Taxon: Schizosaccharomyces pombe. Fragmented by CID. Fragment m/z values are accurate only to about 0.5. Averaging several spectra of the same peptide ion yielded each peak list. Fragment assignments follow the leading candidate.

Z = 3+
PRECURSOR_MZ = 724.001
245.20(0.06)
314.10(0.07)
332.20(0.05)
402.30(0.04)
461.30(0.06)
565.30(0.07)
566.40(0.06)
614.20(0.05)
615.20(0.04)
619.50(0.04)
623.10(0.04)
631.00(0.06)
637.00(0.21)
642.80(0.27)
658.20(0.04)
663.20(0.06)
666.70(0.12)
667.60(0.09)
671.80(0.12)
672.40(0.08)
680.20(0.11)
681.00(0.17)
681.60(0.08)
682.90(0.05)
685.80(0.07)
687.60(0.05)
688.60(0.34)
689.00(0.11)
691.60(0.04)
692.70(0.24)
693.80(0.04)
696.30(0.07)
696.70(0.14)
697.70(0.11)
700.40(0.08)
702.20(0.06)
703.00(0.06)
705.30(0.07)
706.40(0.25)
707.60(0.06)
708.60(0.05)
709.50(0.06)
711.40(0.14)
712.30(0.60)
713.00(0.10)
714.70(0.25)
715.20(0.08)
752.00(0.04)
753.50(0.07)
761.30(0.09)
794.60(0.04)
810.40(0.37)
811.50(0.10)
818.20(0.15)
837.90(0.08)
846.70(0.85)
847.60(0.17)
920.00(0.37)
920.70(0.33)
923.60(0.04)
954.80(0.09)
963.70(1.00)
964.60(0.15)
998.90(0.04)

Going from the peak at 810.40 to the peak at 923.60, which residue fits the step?
Spacing 113.20 -> leucine or isoleucine (L/I), residue mass 113.08.

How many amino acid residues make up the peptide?
Number of residues: 19.

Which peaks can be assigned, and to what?
y3 402.30; y4 565.30; y7 810.40; y8 923.60; y11^2 623.10; y12^2 696.70; y14^2 818.20; y15^2 846.70; y16^2 920.00; y17^2 963.70; y17^3 642.80; b2 245.20; b3 332.20; b12^2 681.00; b13^2 709.50; b3-H2O 314.10; b12-H2O^2 671.80; b7-H2O or y13^2 761.30; y7 isotope 811.50

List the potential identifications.
#1 DESFGNEM[Oxidation]LHAIGSTYVQR (99%)